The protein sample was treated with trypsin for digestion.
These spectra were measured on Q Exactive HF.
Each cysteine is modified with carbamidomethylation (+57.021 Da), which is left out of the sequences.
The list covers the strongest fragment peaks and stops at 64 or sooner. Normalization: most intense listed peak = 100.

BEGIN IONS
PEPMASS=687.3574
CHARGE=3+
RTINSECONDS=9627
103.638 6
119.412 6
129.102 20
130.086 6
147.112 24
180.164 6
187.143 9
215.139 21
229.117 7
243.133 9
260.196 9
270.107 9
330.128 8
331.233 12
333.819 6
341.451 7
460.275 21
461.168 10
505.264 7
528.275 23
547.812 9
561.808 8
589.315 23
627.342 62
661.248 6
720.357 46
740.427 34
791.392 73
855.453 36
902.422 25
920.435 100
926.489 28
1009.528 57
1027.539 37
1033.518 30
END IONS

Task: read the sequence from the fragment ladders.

In neutral form, the 3+ precursor at m/z 687.3574 has a mass of 2059.050 Da.

y ladder, starting at 19.018 for water plus a proton, read from the C-terminus:
y1 147.112: +128.094 = K
y2 260.196: +113.084 = L/I
y3 331.233: +71.037 = A
y4 460.275: +129.042 = E
y5 589.315: +129.040 = E
y6 720.357: +131.042 = M
y7 791.392: +71.035 = A
y8 920.435: +129.043 = E
y9 1033.518: +113.083 = L/I
Whole peptide (MH+) minus the last y ion: 1026.54 = a gap (residues unknown)

b-ion series, N-terminus onward, starting at 1.007 (a proton):
b ion 528.275: +527.268 = a gap (residues unknown)
b ion 627.342: +99.067 = V
b ion 740.427: +113.085 = L/I
b ion 855.453: +115.026 = D
b ion 926.489: +71.036 = A
b ion 1027.539: +101.050 = T

Partial sequence: [gap 527.268]VLDATLEAMEEALK. Leu and Ile weigh the same, so both are written L.

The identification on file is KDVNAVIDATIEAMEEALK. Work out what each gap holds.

527.268 = KDVNA (calculated 527.270)
The whole peptide comes to 2059.051 Da, against 2059.050 measured.

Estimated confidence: 99%
Fragment ions: 147.112 is y1, 260.196 is y2, 331.233 is y3, 460.275 is y4, 589.315 is y5, 720.357 is y6, 791.392 is y7, 920.435 is y8, 1033.518 is y9, 528.275 is b5, 627.342 is b6, 740.427 is b7, 855.453 is b8, 926.489 is b9, 1027.539 is b10, 129.102 is y1-18, 130.086 is y1-17, 902.422 is y8-18, 1009.528 is b10-18, 505.264 is b10-18(2+), 561.808 is b11-18(2+), 187.143 is int TI-28, 215.139 is int TI, 229.117 is int ID, 243.133 is int IE, 330.128 is int EEA, 461.168 is int EAME